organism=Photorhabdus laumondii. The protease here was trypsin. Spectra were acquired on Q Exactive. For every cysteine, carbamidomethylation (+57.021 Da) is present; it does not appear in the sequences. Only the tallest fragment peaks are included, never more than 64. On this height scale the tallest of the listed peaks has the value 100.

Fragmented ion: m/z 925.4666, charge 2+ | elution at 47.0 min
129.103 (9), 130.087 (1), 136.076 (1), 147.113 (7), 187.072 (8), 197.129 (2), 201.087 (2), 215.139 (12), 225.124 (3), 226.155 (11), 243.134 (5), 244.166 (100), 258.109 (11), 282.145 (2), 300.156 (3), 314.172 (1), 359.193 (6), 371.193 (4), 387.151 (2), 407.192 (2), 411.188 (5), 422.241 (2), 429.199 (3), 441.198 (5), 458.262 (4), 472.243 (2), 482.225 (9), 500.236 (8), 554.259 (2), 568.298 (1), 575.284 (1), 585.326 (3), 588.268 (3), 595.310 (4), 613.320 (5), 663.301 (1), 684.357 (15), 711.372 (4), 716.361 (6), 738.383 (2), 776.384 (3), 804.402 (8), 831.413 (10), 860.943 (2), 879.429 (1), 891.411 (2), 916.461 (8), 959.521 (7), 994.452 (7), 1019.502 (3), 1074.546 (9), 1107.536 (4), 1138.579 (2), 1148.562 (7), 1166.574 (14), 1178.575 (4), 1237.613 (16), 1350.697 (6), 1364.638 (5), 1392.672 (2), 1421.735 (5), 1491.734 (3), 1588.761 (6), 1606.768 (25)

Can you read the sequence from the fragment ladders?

A precursor at m/z 925.4666 with charge 2+ means a neutral mass of 1848.919 Da.

y ladder from the C-terminus, baseline water + proton = 19.018:
y1 147.113: +128.095 = K
y2 244.166: +97.053 = P
y3 359.193: +115.027 = D
y4 458.262: +99.069 = V
y6 684.357: +226.095 = a gap that could be E + P
y8 959.521: +275.164 = a gap that could be F + K
y9 1074.546: +115.025 = D
y10 1237.613: +163.067 = Y
y11 1350.697: +113.084 = L/I
y12 1421.735: +71.038 = A
Between the last y ion and the whole peptide (MH+): 428.19 = residues left unassigned

b series, N-terminal end first, starting from the mass of a proton (1.007):
b2 243.134: +242.127 = a gap that could be E + L/I, or K + N
b3 300.156: +57.022 = G
b4 429.199: +129.043 = E
b5 500.236: +71.037 = A
b6 613.320: +113.084 = L/I
b7 776.384: +163.064 = Y
b8 891.411: +115.027 = D
b9 1019.502: +128.091 = K
b10 1166.574: +147.072 = F
b12 1392.672: +226.098 = a gap that could be E + P
b13 1491.734: +99.062 = V
b14 1606.768: +115.034 = D
Remaining mass between the last b ion and MH+ - H2O: 225.15 = a gap that could be K + P

Putting the steps together: (242.127 Da)GEALYDKF(226.098 Da)VDPK. This is not a full sequence. Leu and Ile weigh the same, so both are written L.

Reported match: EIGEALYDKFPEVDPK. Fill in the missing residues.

EI accounts for the 242.127 gap (calc. 242.127).
PE accounts for the 226.098 gap (calc. 226.095).
Its calculated mass is 1848.915 Da, and the precursor gives 1848.919.

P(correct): 99%
Marked peaks:
y2+	244.17
b14+	1606.77
y10+	1237.61
y6+	684.36
b10+	1166.57
a2+	215.14
GEA internal	258.11
y2-H2O+	226.16
y1-H2O+	129.10
y9+	1074.55
b5-H2O+	482.23
y14++	804.40
prec-H2O++	916.46
GE internal	187.07
b5+	500.24
y8+	959.52
y1+	147.11
b10-H2O+	1148.56
b14-H2O+	1588.76
y11+	1350.70
y3+	359.19
PEVD internal	441.20
b2+	243.13
b6+	613.32
b4-H2O+	411.19
y12+	1421.74
b6-H2O+	595.31
IGEA internal	371.19
y4+	458.26
y12++	711.37
b9+	1019.50
a6+	585.33
b2-H2O+	225.12
b13+	1491.73
b4+	429.20
b3+	300.16
b7+	776.38
b8+	891.41
b12+	1392.67
YDKF internal	554.26
a5+	472.24
b3-H2O+	282.15
a10+	1138.58
y15++	860.94
YDK internal	407.19
EA internal	201.09
y1-NH3+	130.09
EAL internal	314.17
immonium Y	136.08